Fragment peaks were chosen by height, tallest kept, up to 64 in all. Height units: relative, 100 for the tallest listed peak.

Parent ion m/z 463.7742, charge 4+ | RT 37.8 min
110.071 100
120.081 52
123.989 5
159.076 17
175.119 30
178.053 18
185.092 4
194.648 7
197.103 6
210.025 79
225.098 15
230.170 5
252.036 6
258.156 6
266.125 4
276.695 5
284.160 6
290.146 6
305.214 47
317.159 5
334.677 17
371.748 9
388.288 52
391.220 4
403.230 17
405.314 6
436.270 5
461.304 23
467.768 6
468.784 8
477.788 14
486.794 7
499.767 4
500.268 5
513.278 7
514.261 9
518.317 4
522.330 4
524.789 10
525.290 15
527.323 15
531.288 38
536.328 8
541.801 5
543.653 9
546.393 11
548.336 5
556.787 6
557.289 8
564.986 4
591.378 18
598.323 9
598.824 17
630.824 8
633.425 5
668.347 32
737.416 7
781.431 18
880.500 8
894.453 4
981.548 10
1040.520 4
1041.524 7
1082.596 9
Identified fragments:
mz,ion
175.119,y(1) +R
290.146,y(2) +D
403.230,y(3) +L
531.288,y(4) +Q
668.347,y(5) +H
334.677,y(5) 2+
781.431,y(6) +I
391.220,y(6) 2+
880.500,y(7) +V
981.548,y(8) +T
1082.596,y(9) +T
541.801,y(9) 2+
546.393,b(2) +LK(tmtpro)
633.425,b(3) +S
436.270,b(5) 2+ +HT
486.794,b(6) 2+ +T
536.328,b(7) 2+ +V
513.278,y(4)-H2O
514.261,y(4)-NH3
477.788,b(6)-H2O 2+
527.323,b(7)-H2O 2+
197.103,int SH-CO
225.098,int SH
266.125,int HQ
110.071,imm H
305.214,tag ion
Suggested sequence: LK(tmtpro)SHTTVIHQLDR (very high, 99%)
Formula: C75[13C]7H139N23[15N]2O23
Precursor error: +1.4 ppm
Intensity explained: 49%
Bonds covered: 11 of 12
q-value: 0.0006
Taxon: Mus musculus
Neutral mass: 1851.068 Da
Residues whose order the peaks leave open: L1-K2

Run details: Organisms in this study: Acyrthosiphon pisum and Mus musculus. Conditions of this sample: material: tissue membrane protein fraction (pooled TMT mix of six tissues); tmt channels: kidney, heart, brain, liver, brown adipose tissue, white adipose tissue (2 replicates each), tissue mixture; extract: SDC-ACE enriched de-palmitoylated peptides; method: TMTpro labelling, high pH RP fractionation, Orbitrap Exploris 480, HCD; fraction: high pH fraction 04. The enzyme used for digestion was trypsin. Which fragmentation method? HCD.